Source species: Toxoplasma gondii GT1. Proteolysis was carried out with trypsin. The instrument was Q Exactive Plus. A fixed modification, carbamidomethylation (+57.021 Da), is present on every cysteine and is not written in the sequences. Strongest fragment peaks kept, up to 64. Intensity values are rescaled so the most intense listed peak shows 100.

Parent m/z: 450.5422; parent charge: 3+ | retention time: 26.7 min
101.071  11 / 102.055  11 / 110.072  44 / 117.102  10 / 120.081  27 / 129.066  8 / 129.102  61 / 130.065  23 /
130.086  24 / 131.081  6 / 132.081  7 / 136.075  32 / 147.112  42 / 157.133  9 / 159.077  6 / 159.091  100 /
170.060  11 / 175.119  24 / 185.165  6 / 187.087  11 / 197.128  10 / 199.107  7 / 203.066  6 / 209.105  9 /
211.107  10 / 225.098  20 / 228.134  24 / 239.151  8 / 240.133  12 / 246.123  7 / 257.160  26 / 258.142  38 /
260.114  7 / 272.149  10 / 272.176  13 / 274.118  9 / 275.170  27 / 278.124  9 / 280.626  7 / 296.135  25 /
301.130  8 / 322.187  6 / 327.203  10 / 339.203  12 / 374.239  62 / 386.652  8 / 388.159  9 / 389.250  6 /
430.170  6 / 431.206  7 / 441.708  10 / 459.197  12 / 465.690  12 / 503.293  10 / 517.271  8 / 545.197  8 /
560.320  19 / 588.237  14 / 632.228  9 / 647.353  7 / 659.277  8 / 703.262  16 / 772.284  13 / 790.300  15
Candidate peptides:
- ASHYEDSWVQK [very strong]
PTMs: none; Formula: C60H84N16O20; Bonds covered: 9 of 10; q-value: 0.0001; Protein: Serine aminopeptidase S33 domain-containing protein (TGGT1_286580, S7UP07); Order not fixed by the main ion series: A1-S2
Peak identities:
101.071: imm(Q)
102.055: imm(E)
110.072: imm(H)
129.102: y1-18
130.086: y1-17
131.081: a2
136.075: imm(Y)
147.112: y1
159.077: b2
159.091: imm(W)
203.066: internal DS
225.098: internal SH
228.134: internal VQ
246.123: internal SW-28
257.160: y2-18
258.142: y2-17
272.149: y4-17^2
274.118: internal SW
275.170: y2
278.124: b3-18
296.135: b3
301.130: internal HY
374.239: y3
386.652: b7-18^2
388.159: internal SHY
430.170: internal HYE
431.206: a4
459.197: b4
545.197: internal HYED
560.320: y4
588.237: b5
647.353: y5
703.262: b6
772.284: b7-18
790.300: b7